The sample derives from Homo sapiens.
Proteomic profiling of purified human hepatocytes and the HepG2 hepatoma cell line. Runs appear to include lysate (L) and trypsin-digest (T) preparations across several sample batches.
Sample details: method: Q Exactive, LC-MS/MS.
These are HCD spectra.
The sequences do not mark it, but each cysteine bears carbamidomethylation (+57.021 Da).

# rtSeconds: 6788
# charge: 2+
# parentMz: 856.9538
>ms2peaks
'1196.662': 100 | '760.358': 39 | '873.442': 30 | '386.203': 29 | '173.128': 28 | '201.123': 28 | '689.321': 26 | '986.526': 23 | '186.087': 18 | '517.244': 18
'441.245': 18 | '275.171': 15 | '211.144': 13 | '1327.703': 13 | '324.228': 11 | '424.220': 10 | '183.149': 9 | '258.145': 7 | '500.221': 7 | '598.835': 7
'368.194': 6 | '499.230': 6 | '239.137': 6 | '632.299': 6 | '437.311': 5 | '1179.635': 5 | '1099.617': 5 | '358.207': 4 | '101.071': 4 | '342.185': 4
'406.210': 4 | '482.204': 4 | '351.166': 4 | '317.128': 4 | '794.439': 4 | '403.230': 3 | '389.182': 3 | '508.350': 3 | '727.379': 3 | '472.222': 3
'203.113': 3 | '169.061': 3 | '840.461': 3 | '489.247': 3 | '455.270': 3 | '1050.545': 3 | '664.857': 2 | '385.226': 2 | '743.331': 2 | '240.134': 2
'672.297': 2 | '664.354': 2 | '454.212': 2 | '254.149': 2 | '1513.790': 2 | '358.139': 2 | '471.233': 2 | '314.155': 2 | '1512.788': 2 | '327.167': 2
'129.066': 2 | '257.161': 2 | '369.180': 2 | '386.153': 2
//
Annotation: 101.07 is immonium Q; 129.07 is int(AG); 173.13 is a2; 183.15 is int(PI-CO); 186.09 is int(GQ); 201.12 is b2; 211.14 is int(PI); 240.13 is b3-H2O; 257.16 is y2-H2O; 258.15 is b3; 275.17 is y2; 317.13 is int(GQM); 324.23 is int(PII); 342.19 is int(MPI); 358.21 is a4; 368.19 is b4-H2O; 369.18 is b4-NH3; 386.20 is b4; 403.23 is y3; 437.31 is int(PIII); 455.27 is int(MPII); 489.25 is a5; 499.23 is b5-H2O; 500.22 is b5-NH3; 508.35 is int(PIIIA); 517.24 is b5; 598.84 is y11++; 632.30 is y5; 664.35 is y12++; 664.86 is y12++ 13C; 672.30 is y6-NH3; 689.32 is y6; 727.38 is b7; 743.33 is y7-NH3; 760.36 is y7; 840.46 is b8; 873.44 is y8; 986.53 is y9; 1099.62 is y10; 1179.64 is y11-NH3; 1196.66 is y11; 1327.70 is y12; 1512.79 is y14; 1513.79 is y14 13C
Sequences that fit:
1. SLGQMPIIIAGNDQQK (prob. 99%)
Modified residues: none | Precursor error: +0.2 ppm | Explained intensity: 86% | Cleavages seen: 12 of 15 | Source protein: Medium-chain specific acyl-CoA dehydrogenase, mitochondrial (ACADM, P11310) | Protein's organism: Homo sapiens | Residues the ladder does not order: S1-L2, N12-D13, Q15-K16